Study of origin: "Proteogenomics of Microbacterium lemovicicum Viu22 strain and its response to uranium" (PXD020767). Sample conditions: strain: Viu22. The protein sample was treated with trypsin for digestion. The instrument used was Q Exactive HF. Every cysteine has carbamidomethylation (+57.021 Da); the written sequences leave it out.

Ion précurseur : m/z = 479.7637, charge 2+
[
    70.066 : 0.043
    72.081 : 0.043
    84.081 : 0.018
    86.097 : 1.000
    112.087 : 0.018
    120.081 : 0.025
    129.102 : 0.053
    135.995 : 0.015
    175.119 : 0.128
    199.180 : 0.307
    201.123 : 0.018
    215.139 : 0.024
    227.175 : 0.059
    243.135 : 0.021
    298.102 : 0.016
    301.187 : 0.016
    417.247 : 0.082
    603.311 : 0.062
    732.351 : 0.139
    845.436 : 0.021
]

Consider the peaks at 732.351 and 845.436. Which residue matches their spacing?
Spacing 113.085 -> leucine or isoleucine (L/I), residue mass 113.084.

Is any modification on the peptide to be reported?
None.

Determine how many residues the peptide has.
8 residues long.

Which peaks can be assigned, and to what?
86.097 (imm. L/I) | 199.180 (a2+) | 732.351 (y6+) | 175.119 (y1+) | 417.247 (y3+) | 603.311 (y5+) | 227.175 (b2+) | 215.139 (LE-CO internal) | 845.436 (y7+) | 243.135 (LE internal) | 112.087 (imm. R-NH3)

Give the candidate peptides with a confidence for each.
LLEADLER
Est. probability: 0.90

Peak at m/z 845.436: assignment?
m/z 845.436 is labelled y7+, which refers to the last 7 residues (LEADLER), charge 1+.

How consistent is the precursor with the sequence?
The m/z calculates to 479.7638, so the error is -0.3 ppm.

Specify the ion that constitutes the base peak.
It is imm. L/I at m/z 86.097: the immonium ion of leucine or isoleucine.